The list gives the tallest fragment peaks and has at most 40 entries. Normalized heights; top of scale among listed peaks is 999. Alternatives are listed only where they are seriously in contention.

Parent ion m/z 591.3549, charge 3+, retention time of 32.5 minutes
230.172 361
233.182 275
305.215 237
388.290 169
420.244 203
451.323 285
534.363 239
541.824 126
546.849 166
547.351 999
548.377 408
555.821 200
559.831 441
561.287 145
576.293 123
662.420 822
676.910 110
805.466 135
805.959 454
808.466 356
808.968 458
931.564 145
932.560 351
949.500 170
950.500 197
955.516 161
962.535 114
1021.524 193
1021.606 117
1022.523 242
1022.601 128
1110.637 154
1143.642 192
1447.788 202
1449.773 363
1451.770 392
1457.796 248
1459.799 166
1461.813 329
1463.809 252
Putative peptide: [+304.2071]-DK[+304.2071]EEPNK[+304.2071]
Est. probability: 0.85
Alternatives: something unlisted (prob. 0.15)
Mods: a TMTpro tag on the N-terminus, a TMTpro tag on K2 and a TMTpro tag on K7
Formula: C59[13C]21H133N13[15N]6O24
Error: +7.4 ppm
Share of listed intensity explained: 19%
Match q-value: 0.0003
Species: Mus musculus
Neutral mass: 1771.043 Da
What each peak is:
cleaved tag 305.215
b1 420.244
y1 451.323
b4^2 555.821
y3 662.420
y6^2 676.910
b4 1110.637

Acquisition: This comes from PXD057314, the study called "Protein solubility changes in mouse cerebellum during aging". Organism of origin: Mus musculus. Conditions of this sample: run type: fraction series; material: cerebellum; fraction: 64. Proteolysis: trypsin. MS/MS on Orbitrap Exploris 480, fragmentation by HCD.